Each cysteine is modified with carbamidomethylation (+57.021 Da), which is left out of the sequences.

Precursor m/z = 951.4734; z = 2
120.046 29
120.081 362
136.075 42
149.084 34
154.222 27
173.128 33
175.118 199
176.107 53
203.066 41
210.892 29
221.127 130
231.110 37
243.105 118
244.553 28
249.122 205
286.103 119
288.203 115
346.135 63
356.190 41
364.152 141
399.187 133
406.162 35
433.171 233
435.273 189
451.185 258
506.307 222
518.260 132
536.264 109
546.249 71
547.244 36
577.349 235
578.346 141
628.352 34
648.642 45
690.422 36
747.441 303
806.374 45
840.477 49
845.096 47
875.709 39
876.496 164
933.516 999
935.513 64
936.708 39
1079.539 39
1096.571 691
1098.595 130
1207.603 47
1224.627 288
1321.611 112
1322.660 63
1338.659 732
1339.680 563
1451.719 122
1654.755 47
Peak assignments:
y1	175.118
y2	288.203
y3	435.273
y4	506.307
y5	577.349
y6	690.422
y7	747.441
y8	876.496
y9	933.516
y10	1096.571
y11	1224.627
y12	1338.659
b2	249.122
b3	364.152
b4	451.185
b7	806.374
y10-NH3	1079.539
y11-NH3	1207.603
b2-H2O	231.110
b3-H2O	346.135
b4-H2O	433.171
b5-H2O	546.249
a2	221.127
int. DS	203.066
int. INQ	356.190
immonium F	120.081
immonium Y	136.075
Possible identities:
1) FTDSINQYGEGLAAFLR: 99%
Mods: none; Molecular formula: C86H128N22O27; Precursor error: +0.2 ppm; Matched intensity: 71%; Backbone bonds with an ion: 15 of 16; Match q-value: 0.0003; From protein: HTH-type transcriptional activator mta (mta, P71039); Protein positions: 226-242; Precursor neutral mass: 1900.932 Da; Residues the ladder does not order: F1-T2

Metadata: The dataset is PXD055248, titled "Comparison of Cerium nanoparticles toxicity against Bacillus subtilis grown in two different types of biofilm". The sample derives from Bacillus subtilis. Conditions of this sample: strain: NCIB3610. Protease used: trypsin. Acquisition instrument: Q Exactive.